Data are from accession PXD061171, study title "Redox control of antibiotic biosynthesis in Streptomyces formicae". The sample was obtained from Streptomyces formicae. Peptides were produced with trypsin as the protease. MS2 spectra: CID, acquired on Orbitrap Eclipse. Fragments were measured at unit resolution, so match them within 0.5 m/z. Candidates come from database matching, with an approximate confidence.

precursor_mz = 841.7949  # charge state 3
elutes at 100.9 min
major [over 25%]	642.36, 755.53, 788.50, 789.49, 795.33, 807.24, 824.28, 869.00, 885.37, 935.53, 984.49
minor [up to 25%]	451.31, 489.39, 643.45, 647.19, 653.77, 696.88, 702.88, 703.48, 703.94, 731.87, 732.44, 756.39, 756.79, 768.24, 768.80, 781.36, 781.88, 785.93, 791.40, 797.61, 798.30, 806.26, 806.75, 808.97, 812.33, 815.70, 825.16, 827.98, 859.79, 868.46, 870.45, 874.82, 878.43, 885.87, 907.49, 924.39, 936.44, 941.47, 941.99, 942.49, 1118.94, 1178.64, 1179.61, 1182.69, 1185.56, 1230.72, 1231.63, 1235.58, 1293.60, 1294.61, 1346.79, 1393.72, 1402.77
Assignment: (tmtpro)-AILADFPVVDGHNDLPWALR
Reliability: 99%
Molecular formula: C111[13C]7H180N28[15N]2O31
Monoisotopic mass: 2522.3606 Da
Precursor error: +0.9 ppm
Cleavages seen: 11 of 19
From protein: Putative dipeptidase (KY5_3220c, A0A291Q9J8)
Protein positions: 9-28
Measured neutral mass: 2522.363 Da
Peak identities: b2 at 489.39; y5 at 642.36; y12++ at 696.88; y6 at 755.53; y6 13C at 756.39; b5 at 788.50; b5 13C at 789.49; y14++ at 795.33; y15++ at 868.46; y7 at 870.45; b14++ at 885.37; b6 at 935.53; b6 13C at 936.44; b15++ at 941.99; y8 at 984.49; y10 at 1178.64; b9 at 1230.72; y11 at 1293.60; y11 13C at 1294.61; b11 at 1402.77